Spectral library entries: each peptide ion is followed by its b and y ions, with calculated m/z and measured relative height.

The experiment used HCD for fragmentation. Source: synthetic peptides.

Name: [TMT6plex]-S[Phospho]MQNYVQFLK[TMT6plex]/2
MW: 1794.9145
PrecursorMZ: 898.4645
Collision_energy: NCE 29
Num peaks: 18
376.28 100 y1
397.17 38 b1
489.36 42 y2
528.21 4 b2
636.43 43 y3
656.27 22 b3
764.49 47 y4
770.31 20 b4
863.56 45 y5
933.37 26 b5
1026.62 22 y6
1032.44 29 b6
1140.66 21 y7
1160.50 13 b7
1268.72 13 y8
1307.57 11 b8
1399.76 21 y9
1420.65 11 b9

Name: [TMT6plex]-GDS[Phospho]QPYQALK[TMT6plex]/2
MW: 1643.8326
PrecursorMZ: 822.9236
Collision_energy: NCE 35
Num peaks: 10
287.19 13 b1
376.28 100 y1
402.22 97 b2
489.36 37 y2
560.40 45 y3
569.22 4 b3
688.46 20 y4
851.52 11 y5
948.57 66 y6
1076.63 10 y7

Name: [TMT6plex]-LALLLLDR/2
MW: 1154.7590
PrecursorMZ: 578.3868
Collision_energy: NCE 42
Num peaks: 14
175.12 100 y1
290.15 6 y2
343.25 27 b1
403.23 5 y3
414.29 35 b2
516.31 6 y4
527.38 54 b3
629.40 6 y5
640.46 49 b4
742.48 6 y6
753.54 17 b5
813.52 15 y7
866.63 2 b6
981.65 6 b7

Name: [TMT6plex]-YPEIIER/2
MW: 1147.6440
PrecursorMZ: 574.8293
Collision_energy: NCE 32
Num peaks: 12
175.12 65 y1
304.16 2 y2
378.72 2 y6^2
393.23 47 b1
417.25 3 y3
530.33 21 y4
619.33 47 b3
659.37 4 y5
732.41 62 b4
756.43 100 y6
845.50 31 b5
974.54 40 b6